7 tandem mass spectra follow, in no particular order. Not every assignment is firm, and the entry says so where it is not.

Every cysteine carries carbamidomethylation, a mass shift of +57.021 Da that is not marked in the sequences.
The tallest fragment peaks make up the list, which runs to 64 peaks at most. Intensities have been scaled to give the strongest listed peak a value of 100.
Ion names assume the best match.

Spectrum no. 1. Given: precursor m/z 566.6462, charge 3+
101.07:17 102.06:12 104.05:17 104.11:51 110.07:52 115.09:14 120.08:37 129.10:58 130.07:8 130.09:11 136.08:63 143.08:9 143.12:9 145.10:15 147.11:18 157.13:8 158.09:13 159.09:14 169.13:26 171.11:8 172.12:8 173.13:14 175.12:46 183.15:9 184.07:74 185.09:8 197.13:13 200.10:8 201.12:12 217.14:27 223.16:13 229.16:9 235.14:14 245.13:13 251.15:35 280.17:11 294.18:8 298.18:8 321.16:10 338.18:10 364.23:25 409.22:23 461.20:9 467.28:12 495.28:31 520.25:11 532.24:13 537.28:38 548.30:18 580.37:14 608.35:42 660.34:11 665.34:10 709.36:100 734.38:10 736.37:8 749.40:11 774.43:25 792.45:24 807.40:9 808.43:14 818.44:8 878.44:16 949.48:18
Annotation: none
Sequence: unknown

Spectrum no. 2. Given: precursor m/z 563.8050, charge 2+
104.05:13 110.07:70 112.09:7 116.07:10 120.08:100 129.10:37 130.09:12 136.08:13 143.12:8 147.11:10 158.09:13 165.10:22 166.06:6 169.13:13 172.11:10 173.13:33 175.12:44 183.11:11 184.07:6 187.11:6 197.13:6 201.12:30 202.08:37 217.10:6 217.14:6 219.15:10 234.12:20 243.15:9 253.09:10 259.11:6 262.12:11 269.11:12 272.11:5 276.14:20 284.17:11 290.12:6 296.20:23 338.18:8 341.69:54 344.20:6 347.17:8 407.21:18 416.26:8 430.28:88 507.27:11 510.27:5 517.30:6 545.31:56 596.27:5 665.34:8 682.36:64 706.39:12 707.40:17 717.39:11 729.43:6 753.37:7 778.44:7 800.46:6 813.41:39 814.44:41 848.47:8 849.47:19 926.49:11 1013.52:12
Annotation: none
Sequence: not identified

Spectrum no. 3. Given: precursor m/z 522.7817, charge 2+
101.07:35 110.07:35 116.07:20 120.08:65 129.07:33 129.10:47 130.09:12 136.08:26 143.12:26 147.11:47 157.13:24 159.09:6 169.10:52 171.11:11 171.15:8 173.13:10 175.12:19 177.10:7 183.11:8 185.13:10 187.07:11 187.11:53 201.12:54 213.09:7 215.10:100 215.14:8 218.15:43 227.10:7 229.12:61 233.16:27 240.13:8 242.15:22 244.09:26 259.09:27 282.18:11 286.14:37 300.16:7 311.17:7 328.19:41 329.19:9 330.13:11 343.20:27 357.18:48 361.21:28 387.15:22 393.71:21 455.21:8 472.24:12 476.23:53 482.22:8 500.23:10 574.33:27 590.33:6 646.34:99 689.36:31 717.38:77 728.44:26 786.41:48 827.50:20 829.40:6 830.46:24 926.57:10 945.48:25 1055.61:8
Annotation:
  147.11 y1
  218.15 y2
  361.21 y3
  476.23 y4
  646.34 y6
  717.38 y7
  830.46 y8
  945.48 y9
  215.10 b2
  328.19 b3
  129.10 y1-18
  130.09 y1-17
  201.12 y2-17
  343.20 y3-18
  187.11 a2
  242.15 internal-LAG
  286.14 internal-GID
  300.16 internal-DLA
  330.13 internal-DE[Methyl]A
  357.18 internal-DLAG
Sequence: VDLAGIDE[Methyl]AK [0.90]
Modified residues: methylation on E8
Chemical formula: C45H77N11O17
Monoisotopic mass: 1043.5499 Da
Error: -1.0 ppm
Organism: Neurospora crassa

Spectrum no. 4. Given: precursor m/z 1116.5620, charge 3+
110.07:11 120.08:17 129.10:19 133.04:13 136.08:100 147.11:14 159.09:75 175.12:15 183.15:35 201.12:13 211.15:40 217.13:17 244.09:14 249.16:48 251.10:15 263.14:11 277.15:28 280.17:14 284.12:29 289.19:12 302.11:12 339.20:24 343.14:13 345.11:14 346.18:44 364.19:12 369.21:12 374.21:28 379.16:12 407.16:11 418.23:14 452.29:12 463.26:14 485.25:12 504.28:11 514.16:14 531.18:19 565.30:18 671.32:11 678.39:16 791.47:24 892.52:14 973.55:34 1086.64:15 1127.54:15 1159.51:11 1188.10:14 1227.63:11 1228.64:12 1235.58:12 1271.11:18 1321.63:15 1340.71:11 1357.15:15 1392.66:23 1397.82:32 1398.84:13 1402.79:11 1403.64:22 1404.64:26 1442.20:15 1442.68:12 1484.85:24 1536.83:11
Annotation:
  147.11 y1
  289.19 y3
  418.23 y4
  565.30 y5
  678.39 y6
  1227.63 y11
  1340.71 y12
  1536.83 y14
  277.15 b2
  129.10 y1-18
  201.12 y2-17
  249.16 a2
  345.11 internal-DND
  374.21 internal-PIY
  463.26 internal-IYVS
  531.18 internal-WDND
  110.07 immonium H
  120.08 immonium F
  136.08 immonium Y
  159.09 immonium W
  1228.64 y11 iso1
Sequence: YLWDNDLTPIYVSDNPVLNAQHVLFEAAK picked at isotope +2 [0.30]; alternatively YLWDN[Deamidated]DLTPIYVSDNPVLNAQHVLFEAAK picked at isotope +1 [0.30]; alternatively YLWDNDLTPIYVSDN[Deamidated]PVLNAQHVLFEAAK picked at isotope +1 [0.15]; alternatively YLWDNDLTPIYVSDNPVLN[Deamidated]AQHVLFEAAK picked at isotope +1 [0.10]
The 1 Da shift has two readings: isotope or deamidation.
Organism: Neurospora crassa

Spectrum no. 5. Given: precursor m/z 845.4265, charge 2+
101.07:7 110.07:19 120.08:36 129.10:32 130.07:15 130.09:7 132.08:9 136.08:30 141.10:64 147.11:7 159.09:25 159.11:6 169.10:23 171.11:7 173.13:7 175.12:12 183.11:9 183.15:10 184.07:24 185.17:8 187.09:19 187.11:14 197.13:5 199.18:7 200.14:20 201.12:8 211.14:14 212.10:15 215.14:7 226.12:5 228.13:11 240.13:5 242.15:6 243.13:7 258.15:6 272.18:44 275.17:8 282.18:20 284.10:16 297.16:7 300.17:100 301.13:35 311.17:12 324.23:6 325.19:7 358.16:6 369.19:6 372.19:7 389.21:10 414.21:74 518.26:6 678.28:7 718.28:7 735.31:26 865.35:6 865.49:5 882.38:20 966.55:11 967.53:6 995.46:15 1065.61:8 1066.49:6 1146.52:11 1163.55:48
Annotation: none
Sequence: unknown

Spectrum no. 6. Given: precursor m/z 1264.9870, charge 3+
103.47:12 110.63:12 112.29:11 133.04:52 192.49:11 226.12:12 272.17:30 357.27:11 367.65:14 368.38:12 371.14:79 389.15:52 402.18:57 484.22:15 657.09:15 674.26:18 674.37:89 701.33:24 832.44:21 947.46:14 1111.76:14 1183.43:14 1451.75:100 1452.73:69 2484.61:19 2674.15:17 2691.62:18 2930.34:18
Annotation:
  272.17 y2
  674.37 y6
  832.44 y8
  947.46 y9
  1451.75 y13
  389.15 b3
  701.33 b6
  371.14 b3-18
  484.22 b4-18
  402.18 internal-CLQ
  133.04 immonium C(cam)
Sequence: EVCLQALGQVTDETLIEDVLLPFLFDSAPPAHPR picked at isotope +2 [0.60]

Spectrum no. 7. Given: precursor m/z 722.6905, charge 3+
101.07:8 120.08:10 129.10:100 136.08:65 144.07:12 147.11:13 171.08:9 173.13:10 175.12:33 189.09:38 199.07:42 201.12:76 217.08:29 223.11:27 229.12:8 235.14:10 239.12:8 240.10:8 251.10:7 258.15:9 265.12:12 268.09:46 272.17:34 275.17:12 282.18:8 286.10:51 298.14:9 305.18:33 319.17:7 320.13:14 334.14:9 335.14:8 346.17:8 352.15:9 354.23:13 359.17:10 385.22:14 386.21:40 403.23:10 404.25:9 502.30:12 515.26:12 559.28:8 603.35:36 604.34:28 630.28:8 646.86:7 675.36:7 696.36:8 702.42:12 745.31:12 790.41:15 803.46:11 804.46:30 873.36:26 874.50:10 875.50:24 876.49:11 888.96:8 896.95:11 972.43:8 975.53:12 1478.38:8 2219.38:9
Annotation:
  175.12 y1
  272.17 y2
  515.26 y5
  630.28 y6
  745.31 y7
  873.36 y8
  972.43 y9
  354.23 b3-98
  101.07 immonium Q
  120.08 immonium F
Sequence: RKS[Phospho]PVKPTFAVQDDGGEPR picked at isotope +2 [0.75]; alternatively RKSPVKPT[Phospho]FAVQDDGGEPR picked at isotope +2 [0.15]
Same sequence; the site is what is uncertain.
Organism: Neurospora crassa

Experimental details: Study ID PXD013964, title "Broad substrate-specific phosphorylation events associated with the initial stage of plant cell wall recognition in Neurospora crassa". Sample origin: Neurospora crassa. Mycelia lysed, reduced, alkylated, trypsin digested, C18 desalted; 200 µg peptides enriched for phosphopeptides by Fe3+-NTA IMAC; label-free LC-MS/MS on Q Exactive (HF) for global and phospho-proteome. Sample details: strain: FGSC 2489; genotype: wild type; medium: Vogel's salts, pre-grown on 2% sucrose; treatment: cellobiose; dose: 0.5%; time: 2 minute. The proteins were cleaved with trypsin.